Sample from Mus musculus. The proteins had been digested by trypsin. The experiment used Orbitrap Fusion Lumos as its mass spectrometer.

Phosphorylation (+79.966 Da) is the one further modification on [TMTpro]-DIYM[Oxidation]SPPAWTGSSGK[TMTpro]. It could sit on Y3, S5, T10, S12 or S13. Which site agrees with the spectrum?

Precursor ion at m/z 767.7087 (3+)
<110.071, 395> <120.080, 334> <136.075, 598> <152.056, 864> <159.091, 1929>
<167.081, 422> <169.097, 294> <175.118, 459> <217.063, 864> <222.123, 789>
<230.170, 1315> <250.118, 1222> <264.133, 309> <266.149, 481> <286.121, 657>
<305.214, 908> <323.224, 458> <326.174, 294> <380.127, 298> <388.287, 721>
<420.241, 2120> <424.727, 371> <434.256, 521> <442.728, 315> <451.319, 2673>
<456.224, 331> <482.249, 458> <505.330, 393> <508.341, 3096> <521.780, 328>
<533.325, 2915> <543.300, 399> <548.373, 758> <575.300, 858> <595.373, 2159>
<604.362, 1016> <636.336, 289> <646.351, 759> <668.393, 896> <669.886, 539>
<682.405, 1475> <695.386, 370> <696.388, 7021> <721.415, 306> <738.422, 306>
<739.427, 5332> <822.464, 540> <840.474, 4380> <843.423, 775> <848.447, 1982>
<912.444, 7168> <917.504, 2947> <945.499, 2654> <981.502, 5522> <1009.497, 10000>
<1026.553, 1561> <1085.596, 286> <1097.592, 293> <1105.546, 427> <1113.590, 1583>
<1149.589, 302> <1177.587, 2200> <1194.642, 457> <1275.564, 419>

Site: S5. Peptide: [TMTpro]-DIYM[Oxidation]S[Phospho]PPAWTGSSGK[TMTpro]. What is seen for b3 at 696.388 and b4 at 843.423 fits S5 and does not fit Y3. Evidence: y10 2+ at 646.351, y6 at 840.474 and y7 at 1026.553. Fits S5. Does not fit T10. The ions y5 at 739.427, y6 at 840.474 and y7 at 1026.553 fit S5 and not S12.

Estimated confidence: 99%
Fragment assignments:
451.319 → y1
508.341 → y2
595.373 → y3
682.405 → y4
739.427 → y5
840.474 → y6
1026.553 → y7
1097.592 → y8
1194.642 → y9
646.351 → y10 2+
420.241 → b1
533.325 → b2
696.388 → b3
843.423 → b4
1275.564 → b8
721.415 → y5-H2O
822.464 → y6-H2O
912.444 → b5-H3PO4
1009.497 → b6-H3PO4
1177.587 → b8-H3PO4
505.330 → a2
668.393 → a3
169.097 → PA internal
266.149 → PPA internal
456.224 → PAWT internal
136.075 → imm Y
159.091 → imm W
305.214 → cleaved tag